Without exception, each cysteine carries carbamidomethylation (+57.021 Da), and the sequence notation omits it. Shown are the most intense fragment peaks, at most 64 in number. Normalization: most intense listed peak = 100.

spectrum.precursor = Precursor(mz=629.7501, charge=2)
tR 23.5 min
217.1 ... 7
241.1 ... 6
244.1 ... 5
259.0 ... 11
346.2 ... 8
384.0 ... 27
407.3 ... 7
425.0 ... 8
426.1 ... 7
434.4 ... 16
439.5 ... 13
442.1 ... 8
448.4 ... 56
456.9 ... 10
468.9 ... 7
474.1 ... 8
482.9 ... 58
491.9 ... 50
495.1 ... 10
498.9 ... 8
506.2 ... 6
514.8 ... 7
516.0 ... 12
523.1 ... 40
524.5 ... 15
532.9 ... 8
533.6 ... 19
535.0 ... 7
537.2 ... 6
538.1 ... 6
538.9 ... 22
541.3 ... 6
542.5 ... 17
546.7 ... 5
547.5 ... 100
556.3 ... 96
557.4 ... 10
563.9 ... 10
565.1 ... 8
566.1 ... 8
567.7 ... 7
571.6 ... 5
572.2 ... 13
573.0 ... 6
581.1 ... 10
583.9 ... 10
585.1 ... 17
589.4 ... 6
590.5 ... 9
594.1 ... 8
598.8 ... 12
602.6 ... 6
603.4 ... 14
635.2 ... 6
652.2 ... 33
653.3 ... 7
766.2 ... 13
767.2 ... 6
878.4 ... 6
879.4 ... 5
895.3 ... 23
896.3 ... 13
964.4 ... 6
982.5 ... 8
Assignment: DRNHENESEE
Assignment confidence: near certain
Modified residues: none | Calculated mass: 1257.4858 Da | Mass error: -0.1 ppm | Bond coverage: 7 of 9 | Protein's organism: Schizosaccharomyces pombe | Observed mass: 1257.486 Da | Stretches of unproven order: R2-H4
Explained peaks:
217.1 ... 7 [?]
241.1 ... 6 [?]
244.1 ... 5 [a2]
259.0 ... 11 [y2-H2O]
346.2 ... 8 [?]
384.0 ... 27 [?]
407.3 ... 7 [?]
425.0 ... 8 [?]
426.1 ... 7 [?]
434.4 ... 16 [?]
439.5 ... 13 [?]
442.1 ... 8 [?]
448.4 ... 56 [b7++]
456.9 ... 10 [?]
468.9 ... 7 [?]
474.1 ... 8 [?]
482.9 ... 58 [?]
491.9 ... 50 [b8++]
495.1 ... 10 [a4]
498.9 ... 8 [?]
506.2 ... 6 [b4-NH3]
514.8 ... 7 [?]
516.0 ... 12 [?]
523.1 ... 40 [b4]
524.5 ... 15 [?]
532.9 ... 8 [?]
533.6 ... 19 [?]
535.0 ... 7 [?]
537.2 ... 6 [?]
538.1 ... 6 [?]
538.9 ... 22 [?]
541.3 ... 6 [?]
542.5 ... 17 [?]
546.7 ... 5 [?]
547.5 ... 100 [?]
556.3 ... 96 [b9++]
557.4 ... 10 [?]
563.9 ... 10 [?]
565.1 ... 8 [?]
566.1 ... 8 [?]
567.7 ... 7 [?]
571.6 ... 5 [?]
572.2 ... 13 [y9++]
573.0 ... 6 [?]
581.1 ... 10 [?]
583.9 ... 10 [?]
585.1 ... 17 [?]
589.4 ... 6 [?]
590.5 ... 9 [?]
594.1 ... 8 [?]
598.8 ... 12 [?]
602.6 ... 6 [?]
603.4 ... 14 [?]
635.2 ... 6 [b5-NH3]
652.2 ... 33 [b5]
653.3 ... 7 [b5 M+1]
766.2 ... 13 [b6]
767.2 ... 6 [b6 M+1]
878.4 ... 6 [b7-NH3]
879.4 ... 5 [?]
895.3 ... 23 [b7]
896.3 ... 13 [b7 M+1]
964.4 ... 6 [b8-H2O]
982.5 ... 8 [b8]

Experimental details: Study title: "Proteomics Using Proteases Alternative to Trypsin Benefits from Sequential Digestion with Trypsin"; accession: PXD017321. The sample analysed here came from Schizosaccharomyces pombe OY26. Sample conditions: strain: oy26; material: whole cell lysate; extract: in-gel digest with AspN. The digesting enzyme was Asp-N. Fragmentation: CID; instrument: LTQ Orbitrap Elite. Fragment m/z values are accurate only to about 0.5.